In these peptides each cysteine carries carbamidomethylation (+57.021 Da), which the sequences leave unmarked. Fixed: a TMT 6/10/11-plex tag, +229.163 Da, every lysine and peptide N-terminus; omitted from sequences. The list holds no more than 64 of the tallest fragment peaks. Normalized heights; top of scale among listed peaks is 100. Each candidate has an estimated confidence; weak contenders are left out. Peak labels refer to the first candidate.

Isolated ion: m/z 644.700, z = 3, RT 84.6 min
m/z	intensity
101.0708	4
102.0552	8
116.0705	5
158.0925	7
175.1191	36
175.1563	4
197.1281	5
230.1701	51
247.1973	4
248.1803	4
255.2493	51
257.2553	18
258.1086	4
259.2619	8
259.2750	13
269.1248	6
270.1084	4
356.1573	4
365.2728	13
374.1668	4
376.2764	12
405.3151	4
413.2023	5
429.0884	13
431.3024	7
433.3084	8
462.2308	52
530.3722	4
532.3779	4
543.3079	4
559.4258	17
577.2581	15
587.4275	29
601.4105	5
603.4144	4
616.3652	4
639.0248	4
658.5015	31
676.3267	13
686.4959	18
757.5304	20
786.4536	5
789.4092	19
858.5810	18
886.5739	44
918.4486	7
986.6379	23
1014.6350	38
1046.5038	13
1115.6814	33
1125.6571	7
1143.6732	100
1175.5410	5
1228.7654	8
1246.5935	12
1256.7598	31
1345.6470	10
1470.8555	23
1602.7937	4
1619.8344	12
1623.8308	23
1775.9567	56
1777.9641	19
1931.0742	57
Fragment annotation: 175.1191 = y1 +R; 462.2308 = y4 +ASE; 577.2581 = y5 +D; 676.3267 = y6 +V; 789.4092 = y7 +L; 918.4486 = y8 +E; 1046.5038 = y9 +Q; 1175.5410 = y10 +E; 1246.5935 = y11 +A; 1345.6470 = y12 +V; 587.4275 = b1 +K; 686.4959 = b2 +V; 757.5304 = b3 +A; 886.5739 = b4 +E; 1014.6350 = b5 +Q; 1143.6732 = b6 +E; 1256.7598 = b7 +L; 1470.8555 = b9 +VD; 158.0925 = y1-NH3; 374.1668 = y3-NH3; 1125.6571 = b6-H2O; 559.4258 = a1; 658.5015 = a2; 858.5810 = a4; 986.6379 = a5; 1115.6814 = a6; 1228.7654 = a7; 639.0248 = prec-NH3^3; 258.1086 = int. EQ; 101.0708 = imm Q; 102.0552 = imm E; 230.1701 = intact tag
Interpretation: KVAEQELVDASER (99%)
Modifications: only the fixed ones; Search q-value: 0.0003; Observed mass: 1931.078 Da; Order not fixed by the main ion series: A10-E12

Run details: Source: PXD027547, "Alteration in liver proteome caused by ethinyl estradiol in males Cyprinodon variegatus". Organism: Cyprinodon variegatus. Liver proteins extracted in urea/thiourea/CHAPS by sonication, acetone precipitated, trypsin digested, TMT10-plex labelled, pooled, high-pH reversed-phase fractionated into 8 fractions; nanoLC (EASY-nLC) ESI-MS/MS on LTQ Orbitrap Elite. Sample conditions: run type: fraction series; material: liver; sex: male; TMT mix: 5 ethinyl estradiol 100 ng/L pools and 5 solvent control (DMSO) pools; time: 7 days exposure. Protease used: trypsin. The spectra were recorded on LTQ Orbitrap Elite.